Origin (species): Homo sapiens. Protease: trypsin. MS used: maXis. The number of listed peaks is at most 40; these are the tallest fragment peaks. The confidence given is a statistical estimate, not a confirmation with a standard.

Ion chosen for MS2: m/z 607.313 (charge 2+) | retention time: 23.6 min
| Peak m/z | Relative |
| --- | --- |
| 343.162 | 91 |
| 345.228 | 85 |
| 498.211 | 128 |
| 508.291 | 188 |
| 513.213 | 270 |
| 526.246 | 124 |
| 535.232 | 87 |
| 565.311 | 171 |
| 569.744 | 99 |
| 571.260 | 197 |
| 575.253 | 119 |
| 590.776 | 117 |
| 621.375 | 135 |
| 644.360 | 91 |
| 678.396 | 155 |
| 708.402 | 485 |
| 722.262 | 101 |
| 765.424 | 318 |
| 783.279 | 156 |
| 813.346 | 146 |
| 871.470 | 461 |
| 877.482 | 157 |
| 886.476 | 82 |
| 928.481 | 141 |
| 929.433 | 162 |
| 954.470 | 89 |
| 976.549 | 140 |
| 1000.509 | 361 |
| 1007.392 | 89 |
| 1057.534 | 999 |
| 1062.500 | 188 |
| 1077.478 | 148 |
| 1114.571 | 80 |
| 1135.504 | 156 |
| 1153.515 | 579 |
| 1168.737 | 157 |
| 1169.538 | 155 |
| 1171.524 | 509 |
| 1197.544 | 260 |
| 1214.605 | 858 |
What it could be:
1. [Carbamidomethyl]-VGEYSLYIGR (favoured, 70%)
2. none of these (outside chance, 30%)
What each peak is: y3 = 345.228, y4 = 508.291, y5 = 621.375, y6 = 708.402, y7 = 871.470, y8 = 1000.509, y9 = 1057.534, b3 = 343.162, b5-H2O = 575.253